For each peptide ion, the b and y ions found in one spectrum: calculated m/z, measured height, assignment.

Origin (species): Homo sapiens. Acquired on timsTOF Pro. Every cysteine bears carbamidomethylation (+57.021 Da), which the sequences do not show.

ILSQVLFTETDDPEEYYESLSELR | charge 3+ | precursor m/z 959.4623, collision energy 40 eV
```text
• 288.2030 = 19 "y2"
• 442.2660 = 44 "b4"
• 504.2776 = 47 "y4"
• 541.3344 = 48 "b5"
• 580.2852 = 44 "y9^2"
• 617.3617 = 21 "y5"
• 654.4185 = 19 "b6"
• 704.3937 = 36 "y6"
• 757.8541 = 25 "y12^2"
• 801.4869 = 27 "b7"
• 833.4363 = 32 "y7"
• 902.5346 = 38 "b8"
• 987.9262 = 35 "y16^2"
• 996.4996 = 100 "y8"
• 1031.5771 = 6 "b9"
• 1111.9843 = 43 "y18^2"
• 1159.5630 = 31 "y9"
• 1168.5262 = 63 "y19^2"
• 1288.6056 = 4 "y10"
• 1362.6787 = 20 "b12"
• 1417.6482 = 16 "y11"
• 1514.7009 = 10 "y12"
```

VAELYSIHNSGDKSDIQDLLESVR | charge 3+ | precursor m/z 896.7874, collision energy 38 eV
```text
• 413.2395 = 52 "b4"
• 536.8035 = 65 "y9^2"
• 576.3028 = 37 "b5"
• 776.4189 = 33 "b7"
• 831.4570 = 67 "y7"
• 865.4232 = 100 "b16^2"
• 956.9716 = 72 "y17^2"
• 959.5156 = 56 "y8"
• 1057.0297 = 38 "y19^2"
• 1138.5613 = 8 "y20^2"
• 1195.1034 = 57 "y21^2"
• 1274.6587 = 52 "y11"
```

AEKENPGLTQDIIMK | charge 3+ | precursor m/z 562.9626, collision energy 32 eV
```text
• 278.1533 = 74 "y2"
• 363.6745 = 86 "b7^2"
• 458.2245 = 88 "b4"
• 504.3214 = 78 "y4"
• 558.3101 = 100 "y10^2"
• 572.2675 = 56 "b5"
• 619.3484 = 60 "y5"
• 726.3417 = 86 "b7"
• 747.4069 = 28 "y6"
• 839.4258 = 67 "b8"
• 848.4546 = 74 "y7"
• 961.5387 = 53 "y8"
• 1018.5601 = 22 "y9"
• 1115.6129 = 57 "y10"
```

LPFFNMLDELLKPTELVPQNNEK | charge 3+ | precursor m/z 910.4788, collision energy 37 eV
```text
• 505.2809 = 47 "b4"
• 619.3239 = 30 "b5"
• 634.8277 = 95 "y11^2"
• 698.8752 = 14 "y12^2"
• 729.3526 = 100 "y6"
• 750.3643 = 66 "b6"
• 779.9205 = 23 "b13^2"
• 828.4210 = 46 "y7"
• 876.4805 = 30 "y15^2"
• 933.9940 = 49 "y16^2"
• 978.4753 = 14 "b8"
• 1070.5476 = 48 "y9"
• 1107.5179 = 44 "b9"
• 1113.0778 = 79 "y19^2"
• 1171.5953 = 70 "y10"
• 1186.6119 = 37 "y20^2"
• 1220.6021 = 60 "b10"
• 1260.1461 = 60 "y21^2"
• 1268.6481 = 23 "y11"
• 1333.6860 = 40 "b11"
```

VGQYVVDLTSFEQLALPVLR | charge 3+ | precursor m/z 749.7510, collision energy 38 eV
```text
• 242.6657 = 79 "y4^2"
• 285.1557 = 51 "b3"
• 288.2030 = 100 "y2"
• 387.2714 = 23 "y3"
• 448.2191 = 56 "b4"
• 484.3242 = 79 "y4"
• 547.2875 = 56 "b5"
• 597.4083 = 40 "y5"
• 646.3559 = 75 "b6"
• 668.4454 = 84 "y6"
• 761.3828 = 42 "b7"
• 781.5294 = 57 "y7"
• 874.4669 = 27 "b8"
• 909.5880 = 48 "y8"
• 975.5146 = 40 "b9"
• 1038.6306 = 34 "y9"
• 1272.7311 = 6 "y11"
```